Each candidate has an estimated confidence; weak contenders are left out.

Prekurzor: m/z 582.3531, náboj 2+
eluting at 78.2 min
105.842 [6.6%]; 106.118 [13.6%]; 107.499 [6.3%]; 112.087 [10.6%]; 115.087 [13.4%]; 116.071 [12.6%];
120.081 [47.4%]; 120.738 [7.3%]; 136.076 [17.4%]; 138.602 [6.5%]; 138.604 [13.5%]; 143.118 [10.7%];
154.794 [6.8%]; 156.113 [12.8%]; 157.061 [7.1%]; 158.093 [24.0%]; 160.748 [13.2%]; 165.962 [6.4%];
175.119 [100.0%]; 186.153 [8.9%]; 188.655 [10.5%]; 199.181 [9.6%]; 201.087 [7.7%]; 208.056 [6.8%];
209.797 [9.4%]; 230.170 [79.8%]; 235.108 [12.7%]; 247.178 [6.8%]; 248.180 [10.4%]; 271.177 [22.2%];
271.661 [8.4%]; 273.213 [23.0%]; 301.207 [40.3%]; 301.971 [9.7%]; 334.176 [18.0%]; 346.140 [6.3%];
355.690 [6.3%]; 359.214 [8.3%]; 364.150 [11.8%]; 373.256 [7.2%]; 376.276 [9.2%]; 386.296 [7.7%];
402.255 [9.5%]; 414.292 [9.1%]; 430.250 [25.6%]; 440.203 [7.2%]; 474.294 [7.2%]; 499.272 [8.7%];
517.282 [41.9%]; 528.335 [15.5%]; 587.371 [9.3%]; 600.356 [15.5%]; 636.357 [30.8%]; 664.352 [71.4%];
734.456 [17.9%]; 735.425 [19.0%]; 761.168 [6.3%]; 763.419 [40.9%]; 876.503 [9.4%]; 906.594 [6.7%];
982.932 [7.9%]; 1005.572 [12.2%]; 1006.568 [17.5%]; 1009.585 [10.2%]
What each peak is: y1 +R (175.119), y6 (734.456), b1 +[TMT6plex]-A (301.207), b2 +E (430.250), b3 +S (517.282), b4 +F (664.352), b5 +V (763.419), b6 +I (876.503), y1-NH3 (158.093), y2-NH3 (271.177), b3-H2O (499.272), a1 (273.213), a2 (402.255), a4 (636.357), a5 (735.425), internal SF (235.108), internal SFV (334.176), internal ESF-H2O (346.140), internal ESF (364.150), immonium R-NH3 (112.087), immonium F (120.081), cleaved tag (230.170)
Likeliest peptide: [TMT6plex]-AESFVILR
Assignment confidence: 99%
Theoretical neutral mass: 1162.6913 Da
Intensity explained: 62%
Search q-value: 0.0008
Protein: Actin-related protein 2/3 complex subunit 4 (Arpc4, Q9VMH2)
Measured neutral mass: 1162.692 Da

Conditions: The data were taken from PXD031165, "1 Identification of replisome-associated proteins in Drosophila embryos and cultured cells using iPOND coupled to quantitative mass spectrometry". Sample: Drosophila melanogaster. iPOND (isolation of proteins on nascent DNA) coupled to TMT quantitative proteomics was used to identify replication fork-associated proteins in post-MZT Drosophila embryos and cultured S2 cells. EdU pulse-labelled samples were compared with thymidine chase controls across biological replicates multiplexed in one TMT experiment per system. EdU pulse (about 10 min) or thymidine chase (30 min), formaldehyde fixation, click biotinylation, streptavidin capture; trypsin digestion, TMT10plex labelling, MudPIT LC-MS/MS on Exploris 480 (embryos) or Q Exactive HF (S2 cells), Proteome Discoverer search results. Proteolytic enzyme: trypsin. Fragmentation: HCD.